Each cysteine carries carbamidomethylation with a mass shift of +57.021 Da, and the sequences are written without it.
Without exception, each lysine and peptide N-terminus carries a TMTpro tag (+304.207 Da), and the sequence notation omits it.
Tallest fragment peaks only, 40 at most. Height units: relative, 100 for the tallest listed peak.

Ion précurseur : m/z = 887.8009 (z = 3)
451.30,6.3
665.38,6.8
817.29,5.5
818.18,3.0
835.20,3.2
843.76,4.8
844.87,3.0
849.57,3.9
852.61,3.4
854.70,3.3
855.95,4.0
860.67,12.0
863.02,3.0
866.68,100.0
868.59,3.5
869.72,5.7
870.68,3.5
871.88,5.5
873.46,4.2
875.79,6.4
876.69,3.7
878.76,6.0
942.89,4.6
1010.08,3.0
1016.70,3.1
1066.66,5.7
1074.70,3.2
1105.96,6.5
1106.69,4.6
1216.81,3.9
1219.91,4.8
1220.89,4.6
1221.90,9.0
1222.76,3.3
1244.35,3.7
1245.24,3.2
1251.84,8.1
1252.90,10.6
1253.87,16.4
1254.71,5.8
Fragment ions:
  451.30 y1 +K
  1216.81 y5
  1105.96 b14^2
Possible peptides:
1) NNMTASM(+15.99)FDLSMKDK	low
2) NNM(+15.99)TASMFDLSMKDK	low
The fragments leave the site open.

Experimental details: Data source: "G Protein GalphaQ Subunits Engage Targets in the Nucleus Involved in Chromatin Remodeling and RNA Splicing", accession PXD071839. Sample from Homo sapiens. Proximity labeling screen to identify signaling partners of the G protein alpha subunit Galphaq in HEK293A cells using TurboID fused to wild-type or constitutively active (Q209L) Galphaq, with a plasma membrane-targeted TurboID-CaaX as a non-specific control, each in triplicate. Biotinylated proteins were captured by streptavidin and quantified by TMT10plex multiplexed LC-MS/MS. Sample details: strain: HEK293A; material: cells; extract: streptavidin pulldown of biotinylated proteins; multiplexed conditions: Galphaq(Q209L)-TurboID, Galphaq(wild type)-TurboID, TurboID-CaaX control. Digested with trypsin. Measured on Orbitrap Fusion (CID). MS2 resolution: low (0.5 m/z tolerance).